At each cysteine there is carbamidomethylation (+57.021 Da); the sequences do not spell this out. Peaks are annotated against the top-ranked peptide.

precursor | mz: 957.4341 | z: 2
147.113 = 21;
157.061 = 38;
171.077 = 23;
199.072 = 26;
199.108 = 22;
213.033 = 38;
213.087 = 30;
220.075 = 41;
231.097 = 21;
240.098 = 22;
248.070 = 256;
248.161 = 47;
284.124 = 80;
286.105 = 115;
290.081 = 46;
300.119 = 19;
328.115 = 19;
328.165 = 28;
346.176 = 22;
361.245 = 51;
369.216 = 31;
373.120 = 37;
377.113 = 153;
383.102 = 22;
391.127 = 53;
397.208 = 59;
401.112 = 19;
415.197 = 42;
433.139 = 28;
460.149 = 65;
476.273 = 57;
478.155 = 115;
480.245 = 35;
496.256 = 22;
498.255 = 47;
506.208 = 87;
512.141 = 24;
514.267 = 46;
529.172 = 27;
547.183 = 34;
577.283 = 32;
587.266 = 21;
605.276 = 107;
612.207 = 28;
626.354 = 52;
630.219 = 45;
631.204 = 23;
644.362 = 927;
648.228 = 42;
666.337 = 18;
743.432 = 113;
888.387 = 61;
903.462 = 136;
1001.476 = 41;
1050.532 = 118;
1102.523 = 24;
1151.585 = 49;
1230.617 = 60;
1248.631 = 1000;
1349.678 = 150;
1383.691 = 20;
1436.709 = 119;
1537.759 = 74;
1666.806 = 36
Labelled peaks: 147.11 y1, 248.16 y2, 361.25 y3, 476.27 y4, 644.36 y6, 743.43 y7, 903.46 y8, 1050.53 y9, 1151.59 y10, 1248.63 y11, 1349.68 y12, 1436.71 y13, 1537.76 y14, 1666.81 y15, 248.07 b2, 377.11 b3, 626.35 y6-H2O, 1230.62 y11-H2O, 666.34 y12-H2O²⁺, 460.15 b4-H2O, 547.18 b5-H2O, 648.23 b6-H2O, 220.08 a2, 199.11 int TP, 213.09 int ET-H2O, 231.10 int ET, 284.12 int PAD, 290.08 int CE, 328.17 int PTF-H2O, 346.18 int PTF, 373.12 int CET-H2O, 391.13 int CET, 397.21 int PADL, 498.26 int PADLT, 506.21 int PTFC, 605.28 int PTFCV
Candidate sequences: {"SCETSTPTFCVPADLTK": "99%"}
Mods: only the fixed ones
Molecular formula: C80H128N20O30S2
Calculated monoisotopic mass: 1912.8547 Da
Precursor error: -0.5 ppm
Bond coverage: 14 of 16
Protein: Uncharacterized protein LOC113505792 (LOC113505792, A0A7E5WVU8)
Residues: 48-64
Order not fixed by the main ion series: S1-C2, P12-A13

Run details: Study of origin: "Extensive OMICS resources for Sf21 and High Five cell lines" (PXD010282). Organisms in this study: Spodoptera frugiperda and Trichoplusia ni. Experimental condition: strain: High Five; material: cells; extract: tryptic peptides, high pH reversed-phase prefractionated; method: MaxQuant Andromeda peak list, HCD FTMS. Proteins were digested with trypsin. Charge deconvolution was applied to those fragments whose charge was readable.